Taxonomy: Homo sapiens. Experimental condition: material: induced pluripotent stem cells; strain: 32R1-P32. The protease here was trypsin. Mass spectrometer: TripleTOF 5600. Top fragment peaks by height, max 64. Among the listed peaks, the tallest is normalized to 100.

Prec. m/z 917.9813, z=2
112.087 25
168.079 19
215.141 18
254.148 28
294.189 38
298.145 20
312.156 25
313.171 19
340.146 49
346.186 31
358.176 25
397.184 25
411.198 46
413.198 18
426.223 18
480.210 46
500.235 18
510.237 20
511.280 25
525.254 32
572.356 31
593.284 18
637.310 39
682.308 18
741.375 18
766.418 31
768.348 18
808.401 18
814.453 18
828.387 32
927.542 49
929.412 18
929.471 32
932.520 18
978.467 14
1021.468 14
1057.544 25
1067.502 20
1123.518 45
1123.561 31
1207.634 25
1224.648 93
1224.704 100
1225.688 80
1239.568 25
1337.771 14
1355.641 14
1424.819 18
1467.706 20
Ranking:
1. (pyro)-QDLASLPAELINQIGNR [90%]
PTMs: cyclisation to pyroglutamate on the N-terminus | Formula: C79H131N23O27 | Error: -5.7 ppm | Backbone bonds with an ion: 6 of 16 | Precursor neutral mass: 1833.948 Da | Order not fixed by the main ion series: Q1-L3, A4-S5, P7-E9, I11-I14, G15-R17
Annotated peaks:
- y3, 346.186
- y7, 814.453
- y8, 927.542
- y11, 1224.648
- y12, 1337.771
- b3, 340.146
- y11-NH3, 1207.634
- b5-H2O, 480.210
- b6-H2O, 593.284
- a3, 312.156
- imm R-NH3, 112.087